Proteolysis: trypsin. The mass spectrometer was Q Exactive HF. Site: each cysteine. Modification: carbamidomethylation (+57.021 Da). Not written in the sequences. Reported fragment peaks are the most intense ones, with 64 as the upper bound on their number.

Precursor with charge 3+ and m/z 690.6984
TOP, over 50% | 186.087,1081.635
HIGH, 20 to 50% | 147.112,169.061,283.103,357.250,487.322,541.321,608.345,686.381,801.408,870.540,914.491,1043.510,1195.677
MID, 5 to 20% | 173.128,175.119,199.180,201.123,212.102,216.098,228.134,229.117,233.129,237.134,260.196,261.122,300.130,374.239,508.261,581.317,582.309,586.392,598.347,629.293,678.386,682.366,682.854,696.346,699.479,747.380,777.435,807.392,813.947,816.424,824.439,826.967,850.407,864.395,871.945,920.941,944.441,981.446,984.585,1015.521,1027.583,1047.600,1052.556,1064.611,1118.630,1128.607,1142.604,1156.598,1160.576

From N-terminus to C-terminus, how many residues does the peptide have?
20 residues in total.

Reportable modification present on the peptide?
No.

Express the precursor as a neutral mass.
First m/z − 1.00728, then × 3: 2069.073 Da.

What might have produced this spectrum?
1. SDNTVVRDGVILDSNGAPLK (99%)

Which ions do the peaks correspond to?
y1 147.112, y2 260.196, y3 357.250, y7 686.381, y8 801.408, y9 914.491, y10 1027.583, y15²⁺ 777.435, y16²⁺ 826.967, b9 944.441, b10 1043.510, b11 1156.598, a10 1015.521
Another precursor seems to contribute: GQNPNGNLVLNLK, charge 2, m/z 690.88; its peaks: b2 186.087, b3 300.130, y3 374.239, y4 487.322, y5 586.392, y6 699.479, y8 870.540, y9 984.585, y10 1081.635, y11 1195.677